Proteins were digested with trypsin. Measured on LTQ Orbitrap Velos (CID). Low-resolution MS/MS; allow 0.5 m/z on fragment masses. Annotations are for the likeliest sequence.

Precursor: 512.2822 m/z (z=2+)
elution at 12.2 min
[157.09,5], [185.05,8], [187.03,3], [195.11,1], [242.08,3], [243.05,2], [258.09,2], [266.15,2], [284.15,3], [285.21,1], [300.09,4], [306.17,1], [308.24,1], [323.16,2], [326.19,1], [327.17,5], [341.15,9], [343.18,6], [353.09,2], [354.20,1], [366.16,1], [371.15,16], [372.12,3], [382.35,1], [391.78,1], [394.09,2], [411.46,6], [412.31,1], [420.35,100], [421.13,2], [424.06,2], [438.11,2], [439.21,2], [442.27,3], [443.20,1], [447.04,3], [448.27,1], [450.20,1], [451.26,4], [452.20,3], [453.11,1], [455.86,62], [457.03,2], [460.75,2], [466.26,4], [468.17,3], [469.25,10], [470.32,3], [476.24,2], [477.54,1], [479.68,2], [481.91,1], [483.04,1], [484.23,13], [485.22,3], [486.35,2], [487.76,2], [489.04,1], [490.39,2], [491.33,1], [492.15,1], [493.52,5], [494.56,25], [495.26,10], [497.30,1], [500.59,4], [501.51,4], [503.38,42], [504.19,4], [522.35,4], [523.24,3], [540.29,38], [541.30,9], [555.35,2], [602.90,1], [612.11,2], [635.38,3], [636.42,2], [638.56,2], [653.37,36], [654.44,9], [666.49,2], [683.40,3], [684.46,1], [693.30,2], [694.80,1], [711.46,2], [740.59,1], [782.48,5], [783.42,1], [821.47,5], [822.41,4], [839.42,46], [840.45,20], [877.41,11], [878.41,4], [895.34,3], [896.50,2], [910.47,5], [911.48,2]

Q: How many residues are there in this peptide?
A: 10 amino acid residues.

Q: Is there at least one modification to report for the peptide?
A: Modifications to report: none.

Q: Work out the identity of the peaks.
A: y2 284.15; y3 341.15; y4 469.25; y5 540.29; y6 653.37; y6 2+ 327.17; y7 782.48; y8 839.42; y8 2+ 420.35; y9 910.47; y9 2+ 455.86; b2 185.05; b3 242.08; b4 371.15; b5 484.23; b6 555.35; b7 683.40; b9 877.41; y4-H2O 451.26; y6-H2O 635.38; y8-H2O 821.47; b5-H2O 466.26; a2 157.09; a4 343.18; prec-H2O 2+ 503.38; b4 isotope 372.12; y4 isotope 470.32; b5 isotope 485.22; y5 isotope 541.30; y6 isotope 654.44; b7 isotope 684.46; y7 isotope 783.42; y8 isotope 840.45; b9 isotope 878.41; y9 isotope 911.48

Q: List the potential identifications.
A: LAGEIAQGHK (confidence 0.99)

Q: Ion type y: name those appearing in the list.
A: y2, y3, y4, y5, y6, y7, y8 and y9.

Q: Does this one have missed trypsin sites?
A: Count: 0.